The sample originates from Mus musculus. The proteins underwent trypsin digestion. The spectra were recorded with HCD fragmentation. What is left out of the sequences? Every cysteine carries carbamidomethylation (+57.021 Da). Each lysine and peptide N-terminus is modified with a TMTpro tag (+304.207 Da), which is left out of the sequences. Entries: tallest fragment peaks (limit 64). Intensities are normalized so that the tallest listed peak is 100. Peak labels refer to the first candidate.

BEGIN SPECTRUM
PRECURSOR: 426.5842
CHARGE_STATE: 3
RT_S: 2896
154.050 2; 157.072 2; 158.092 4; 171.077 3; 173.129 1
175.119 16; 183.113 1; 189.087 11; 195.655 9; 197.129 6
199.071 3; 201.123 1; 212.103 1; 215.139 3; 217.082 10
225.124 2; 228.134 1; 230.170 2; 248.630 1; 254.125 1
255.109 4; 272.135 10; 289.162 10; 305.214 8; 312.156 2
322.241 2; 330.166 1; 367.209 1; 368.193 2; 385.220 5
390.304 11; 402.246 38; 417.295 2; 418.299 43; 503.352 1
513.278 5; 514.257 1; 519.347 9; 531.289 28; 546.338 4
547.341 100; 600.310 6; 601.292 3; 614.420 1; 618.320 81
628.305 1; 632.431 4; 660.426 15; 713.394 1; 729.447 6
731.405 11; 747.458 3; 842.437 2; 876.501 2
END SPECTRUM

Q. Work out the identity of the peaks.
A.
ion	m/z
y1	175.119
y2	289.162
y3	402.246
y4	531.289
y5	618.320
y6	731.405
b1	418.299
b2	547.341
b3	660.426
b4	747.458
b5	876.501
y1-NH3	158.092
y2-NH3	272.135
y3-NH3	385.220
y4-H2O	513.278
y4-NH3	514.257
y5-H2O	600.310
y5-NH3	601.292
y6-H2O	713.394
y7-H2O	842.437
b4-H2O	729.447
a1	390.304
a2	519.347
a3	632.431
int. IS-CO	173.129
int. IS-H2O	183.113
int. SE-CO	189.087
int. SE-H2O	199.071
int. IS	201.123
int. SE	217.082
int. LN	228.134
int. EIS-H2O	312.156
int. EIS	330.166
cleaved tag	305.214

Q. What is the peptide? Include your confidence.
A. {"IEISELNR": "99%"}

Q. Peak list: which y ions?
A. y1, y2, y3, y4, y5 and y6.

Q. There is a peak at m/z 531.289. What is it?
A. The ion y4 gives the peak at m/z 531.289; it corresponds to the last 4 residues (ELNR), charge 1+.

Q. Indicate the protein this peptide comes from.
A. Keratin, type II cytoskeletal 2 epidermal (KRT2, P35908, Homo sapiens), residues 394 to 401 (other genes whose proteins hold it: 1).